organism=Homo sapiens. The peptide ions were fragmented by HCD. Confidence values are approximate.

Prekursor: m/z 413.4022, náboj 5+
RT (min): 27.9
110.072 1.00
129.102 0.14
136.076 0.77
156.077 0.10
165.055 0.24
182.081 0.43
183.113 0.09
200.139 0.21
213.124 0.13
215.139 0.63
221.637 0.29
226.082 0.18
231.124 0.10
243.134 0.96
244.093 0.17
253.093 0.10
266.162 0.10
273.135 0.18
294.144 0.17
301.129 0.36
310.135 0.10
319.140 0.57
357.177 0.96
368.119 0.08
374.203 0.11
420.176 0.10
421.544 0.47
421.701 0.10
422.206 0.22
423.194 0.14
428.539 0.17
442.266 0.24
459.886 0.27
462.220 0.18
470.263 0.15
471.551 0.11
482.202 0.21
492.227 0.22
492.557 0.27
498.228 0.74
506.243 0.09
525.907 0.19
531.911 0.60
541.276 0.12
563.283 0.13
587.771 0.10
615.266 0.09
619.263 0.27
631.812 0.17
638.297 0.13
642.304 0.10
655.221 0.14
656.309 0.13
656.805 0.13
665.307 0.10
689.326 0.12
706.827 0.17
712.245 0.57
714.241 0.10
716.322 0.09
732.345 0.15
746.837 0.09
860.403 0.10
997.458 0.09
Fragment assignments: 182.081 is y1, 319.140 is y2, 482.202 is y3, 619.263 is y4, 310.135 is y4++, 732.345 is y5, 860.403 is y6, 997.458 is y7, 563.283 is y8++, 631.812 is y9++, 421.544 is y9+++, 689.326 is y10++, 459.886 is y10+++, 746.837 is y11++, 498.228 is y11+++, 531.911 is y12+++, 243.134 is b2, 357.177 is b3, 470.263 is b4, 301.129 is y2-H2O, 215.139 is a2, 442.266 is a4, 226.082 is internal EN-H2O, 244.093 is internal EN, 253.093 is internal DH, 266.162 is internal HK, 368.119 is internal DDH, 110.072 is Imm-H, 136.076 is Imm-Y
Plausible peptides:
* LENITDDHKHQIHYHY [0.99]
Mods: none
Chemical formula: C92H131N27O28
Calculated mass: 2061.9657 Da
Intensity explained: 65%
Bond coverage: 14 of 15
Source protein: Interferon-induced protein with tetratricopeptide repeats 5 (IFIT5, Q13325)
Position in protein: 367-382
Protein's organism: Homo sapiens